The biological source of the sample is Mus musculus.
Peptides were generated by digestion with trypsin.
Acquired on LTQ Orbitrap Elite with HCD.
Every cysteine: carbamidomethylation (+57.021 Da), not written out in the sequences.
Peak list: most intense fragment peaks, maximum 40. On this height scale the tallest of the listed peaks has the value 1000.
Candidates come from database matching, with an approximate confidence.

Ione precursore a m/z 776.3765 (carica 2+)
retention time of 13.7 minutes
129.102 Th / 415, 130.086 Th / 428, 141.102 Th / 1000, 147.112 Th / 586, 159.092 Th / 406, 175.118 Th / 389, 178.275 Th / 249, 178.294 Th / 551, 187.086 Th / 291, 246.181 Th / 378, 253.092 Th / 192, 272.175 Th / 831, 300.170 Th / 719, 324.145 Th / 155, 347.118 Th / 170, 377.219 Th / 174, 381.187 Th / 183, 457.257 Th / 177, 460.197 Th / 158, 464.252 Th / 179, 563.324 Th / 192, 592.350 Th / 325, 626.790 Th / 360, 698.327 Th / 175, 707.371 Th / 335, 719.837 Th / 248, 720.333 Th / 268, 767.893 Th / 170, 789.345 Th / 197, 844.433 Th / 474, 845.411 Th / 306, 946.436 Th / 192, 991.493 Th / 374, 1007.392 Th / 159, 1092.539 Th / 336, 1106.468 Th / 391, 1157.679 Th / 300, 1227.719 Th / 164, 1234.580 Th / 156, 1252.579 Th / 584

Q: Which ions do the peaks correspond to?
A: 147.112 = y1; 246.181 = y2; 377.219 = y3; 464.252 = y4; 592.350 = y5; 707.371 = y6; 844.433 = y7; 991.493 = y8; 1092.539 = y9; 1252.579 = y10; 626.790 = y10 2+; 719.837 = y11 2+; 300.170 = b2; 460.197 = b3; 129.102 = y1-H2O; 130.086 = y1-NH3; 1234.580 = y10-H2O; 272.175 = a2; 253.092 = internal HD; 347.118 = internal WC; 381.187 = internal HDK; 159.092 = Imm-W; 720.333 = y11 2+ isotope

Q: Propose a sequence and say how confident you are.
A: LWCTFHDKSMVK
Conf.: secure